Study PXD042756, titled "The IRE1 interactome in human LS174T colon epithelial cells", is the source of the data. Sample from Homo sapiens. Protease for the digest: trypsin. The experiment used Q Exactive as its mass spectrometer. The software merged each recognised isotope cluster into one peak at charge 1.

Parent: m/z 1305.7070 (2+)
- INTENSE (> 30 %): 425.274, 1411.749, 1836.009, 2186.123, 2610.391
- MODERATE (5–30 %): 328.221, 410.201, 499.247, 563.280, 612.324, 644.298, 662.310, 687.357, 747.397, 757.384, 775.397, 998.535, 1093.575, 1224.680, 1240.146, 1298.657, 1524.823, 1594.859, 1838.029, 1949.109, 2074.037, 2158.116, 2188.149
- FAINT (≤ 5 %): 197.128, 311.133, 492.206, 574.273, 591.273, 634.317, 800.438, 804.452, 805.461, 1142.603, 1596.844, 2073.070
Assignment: YPSGSVALPSQWLLIGHHELPPVL
P(correct): 90%
Chemical formula: C124H188N30O32
Share of listed intensity explained: 75%
Cleavages seen: 10 of 23
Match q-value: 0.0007
Termini: one end was not made by the enzyme
Residues the ladder does not order: Y1-S5, P9-I15, G16-H17, H18-E19, P22-V23
Peak annotations: 197.128 is int PV; 328.221 is y3; 425.274 is y4; 492.206 is b5; 499.247 is int PSGSVA; 563.280 is a6; 591.273 is b6; 634.317 is a7; 644.298 is b7-18; 662.310 is b7; 747.397 is a8; 757.384 is b8-18; 775.397 is b8; 804.452 is y7; 998.535 is y9; 1093.575 is b20^2; 1240.146 is b23^2; 1594.859 is b15-18; 1836.009 is y16; 1949.109 is y17; 2073.070 is b19; 2186.123 is b20; 2610.391 is precursor